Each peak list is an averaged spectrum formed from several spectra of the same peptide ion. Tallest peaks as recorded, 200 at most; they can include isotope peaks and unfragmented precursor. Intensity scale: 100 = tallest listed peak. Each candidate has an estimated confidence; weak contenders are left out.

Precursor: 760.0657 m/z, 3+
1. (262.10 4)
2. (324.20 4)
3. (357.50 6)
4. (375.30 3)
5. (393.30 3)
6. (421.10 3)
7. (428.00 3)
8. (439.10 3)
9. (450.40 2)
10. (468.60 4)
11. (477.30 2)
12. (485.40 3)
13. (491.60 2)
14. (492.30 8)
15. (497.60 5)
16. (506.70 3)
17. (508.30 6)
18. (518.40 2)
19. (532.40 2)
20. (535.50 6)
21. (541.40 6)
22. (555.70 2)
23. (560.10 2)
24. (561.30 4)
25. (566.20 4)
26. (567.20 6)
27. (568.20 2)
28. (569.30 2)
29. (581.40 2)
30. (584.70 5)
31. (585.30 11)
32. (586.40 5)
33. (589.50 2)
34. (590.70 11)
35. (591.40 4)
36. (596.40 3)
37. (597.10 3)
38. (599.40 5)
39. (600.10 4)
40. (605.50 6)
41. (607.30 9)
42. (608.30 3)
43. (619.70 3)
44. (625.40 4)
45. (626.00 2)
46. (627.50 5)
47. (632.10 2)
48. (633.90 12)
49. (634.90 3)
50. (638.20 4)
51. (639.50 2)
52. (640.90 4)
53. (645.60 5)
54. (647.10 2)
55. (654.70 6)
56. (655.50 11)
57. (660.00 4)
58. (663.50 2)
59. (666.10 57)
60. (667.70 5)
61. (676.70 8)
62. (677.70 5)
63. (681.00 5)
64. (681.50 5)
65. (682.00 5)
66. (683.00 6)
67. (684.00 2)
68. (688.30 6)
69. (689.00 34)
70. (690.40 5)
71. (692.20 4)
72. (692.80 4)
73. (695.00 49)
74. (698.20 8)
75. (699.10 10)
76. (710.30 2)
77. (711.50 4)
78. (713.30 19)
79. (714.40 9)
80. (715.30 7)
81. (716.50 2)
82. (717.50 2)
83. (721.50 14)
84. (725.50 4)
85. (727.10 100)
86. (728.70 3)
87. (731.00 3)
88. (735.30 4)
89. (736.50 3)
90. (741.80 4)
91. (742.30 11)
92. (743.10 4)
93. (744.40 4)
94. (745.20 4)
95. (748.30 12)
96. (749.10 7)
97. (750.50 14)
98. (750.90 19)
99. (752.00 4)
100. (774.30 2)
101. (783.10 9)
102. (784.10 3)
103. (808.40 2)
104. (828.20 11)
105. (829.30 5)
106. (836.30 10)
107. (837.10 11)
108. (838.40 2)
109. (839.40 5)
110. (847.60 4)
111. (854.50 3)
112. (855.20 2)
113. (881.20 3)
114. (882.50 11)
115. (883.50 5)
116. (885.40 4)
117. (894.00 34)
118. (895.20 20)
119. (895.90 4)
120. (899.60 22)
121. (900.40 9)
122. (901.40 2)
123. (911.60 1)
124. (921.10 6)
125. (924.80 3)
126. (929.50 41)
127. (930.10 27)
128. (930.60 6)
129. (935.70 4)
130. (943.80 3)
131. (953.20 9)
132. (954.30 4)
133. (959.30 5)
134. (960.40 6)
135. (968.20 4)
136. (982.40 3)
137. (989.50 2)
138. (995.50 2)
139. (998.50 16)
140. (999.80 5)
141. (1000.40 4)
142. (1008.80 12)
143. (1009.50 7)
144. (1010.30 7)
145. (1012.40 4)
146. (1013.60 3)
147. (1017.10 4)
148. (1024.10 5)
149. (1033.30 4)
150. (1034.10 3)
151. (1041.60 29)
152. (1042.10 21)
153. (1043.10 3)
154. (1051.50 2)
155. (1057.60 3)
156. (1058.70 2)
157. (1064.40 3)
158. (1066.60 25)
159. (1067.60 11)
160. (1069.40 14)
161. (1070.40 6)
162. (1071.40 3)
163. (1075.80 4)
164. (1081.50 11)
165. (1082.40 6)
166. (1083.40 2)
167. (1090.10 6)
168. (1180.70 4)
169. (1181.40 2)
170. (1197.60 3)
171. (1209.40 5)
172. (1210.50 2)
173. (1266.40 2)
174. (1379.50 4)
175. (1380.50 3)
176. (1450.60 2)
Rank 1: VPSHADFQAQQGLADKPLIDK, 99%
Modifications: none
Elemental formula: C101H160N28O32
From protein: Nickel-binding periplasmic protein (nikA, P33590)
Position in protein: 435-455
Peak assignments: 262.10 = y2, 421.10 = b4, 492.30 = b5, 585.30 = y5, 586.40 = y5 isotope, 607.30 = b6, 608.30 = b6 isotope, 633.90 = b12²⁺, 666.10 = y18³⁺, 689.00 = y19-H2O³⁺ or y19-NH3³⁺, 695.00 = y19³⁺, 699.10 = y13²⁺, 713.30 = y6, 714.40 = y6 isotope, 727.10 = y20³⁺, 783.10 = b15²⁺, 828.20 = y7, 829.30 = y7 isotope, 836.30 = y15²⁺, 882.50 = b8 or y8-NH3, 894.00 = y16²⁺, 899.60 = y8, 900.40 = y8 isotope, 929.50 = y17²⁺, 953.20 = b9, 954.30 = b9 isotope, 998.50 = y18²⁺, 1008.80 = b19²⁺, 1041.60 = y19²⁺, 1066.60 = b20²⁺, 1069.40 = y10, 1070.40 = y10 isotope, 1081.50 = b10, 1082.40 = b10 isotope, 1197.60 = y11, 1209.40 = b11, 1210.50 = b11 isotope, 1266.40 = b12, 1379.50 = b13, 1380.50 = b13 isotope, 1450.60 = b14

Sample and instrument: The analysed material came from Escherichia coli. Precursor fragmentation: CID. MS2 resolution: low (0.5 m/z tolerance).